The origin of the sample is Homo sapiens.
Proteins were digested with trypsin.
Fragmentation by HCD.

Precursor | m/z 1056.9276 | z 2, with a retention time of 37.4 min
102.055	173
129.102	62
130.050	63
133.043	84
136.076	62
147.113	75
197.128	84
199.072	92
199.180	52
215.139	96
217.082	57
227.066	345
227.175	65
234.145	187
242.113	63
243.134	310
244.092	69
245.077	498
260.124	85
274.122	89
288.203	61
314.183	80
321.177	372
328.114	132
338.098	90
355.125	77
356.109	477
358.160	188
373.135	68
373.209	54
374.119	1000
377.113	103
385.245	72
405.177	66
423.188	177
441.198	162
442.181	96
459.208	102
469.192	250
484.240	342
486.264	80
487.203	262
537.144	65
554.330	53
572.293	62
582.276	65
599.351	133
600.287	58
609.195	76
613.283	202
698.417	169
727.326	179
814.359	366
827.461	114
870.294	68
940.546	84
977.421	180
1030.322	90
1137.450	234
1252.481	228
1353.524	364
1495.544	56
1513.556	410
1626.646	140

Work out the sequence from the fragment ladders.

Neutral precursor mass: 2111.841 Da, from m/z 1056.9276 at charge 2+.

y series from the C-terminal end, starting value H2O + H+ (19.018):
y1 147.113: +128.095 = K
y2 234.145: +87.032 = S
y3 321.177: +87.032 = S
y4 484.240: +163.063 = Y
y5 613.283: +129.043 = E
y6 727.326: +114.043 = N
y7 814.359: +87.033 = S
y8 977.421: +163.062 = Y
y9 1137.450: +160.029 = C(+57.02)
y10 1252.481: +115.031 = D
y11 1353.524: +101.043 = T
y12 1513.556: +160.032 = C(+57.02)
y13 1626.646: +113.090 = L/I
From the end of the y ladder to the whole peptide (MH+): 486.20 = an unread stretch

Start at 1.007 (a proton) and follow the b series from the N-terminus:
b2 245.077: +244.070 = tentatively D + E, or M(+15.99) + P, order unknown
b3 374.119: +129.042 = possibly E
b4 487.203: +113.084 = L/I
b5 600.287: +113.084 = L/I

Sequence with mass gaps: [244.070][129.042]LLC[Carbamidomethyl]TDC[Carbamidomethyl]YSNEYSSK. L = Leu or Ile.

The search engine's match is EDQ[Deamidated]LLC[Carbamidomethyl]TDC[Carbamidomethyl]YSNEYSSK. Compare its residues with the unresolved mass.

The gap of 244.070 is ED, calculated 244.070.
The gap of 129.042 is Q[Deamidated], calculated 129.043.
Whole peptide: calculated 2111.830 Da, measured 2111.841.

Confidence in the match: 0.99
Peak labels:
102.06 a1+
129.10 y1-H2O+
133.04 imm C(cam)
136.08 imm Y
147.11 y1+
199.18 internal LL-CO
215.14 internal Q[Deamidated]L-CO
217.08 a2+
227.07 b2-H2O+
227.18 internal LL
234.15 y2+
243.13 internal Q[Deamidated]L
244.09 internal NE
245.08 b2+
274.12 internal LC[Carbamidomethyl]
321.18 y3+
356.11 b3-H2O+
358.16 internal DQ[Deamidated]L
374.12 b3+
377.11 internal C[Carbamidomethyl]TD
459.21 a4+
469.19 b4-H2O+
484.24 y4+
487.20 b4+
537.14 internal C[Carbamidomethyl]TDC[Carbamidomethyl]
572.29 a5+
582.28 b5-H2O+
600.29 b5+
613.28 y5+
727.33 y6+
814.36 y7+
977.42 y8+
1137.45 y9+
1252.48 y10+
1353.52 y11+
1495.54 y12-H2O+
1513.56 y12+
1626.65 y13+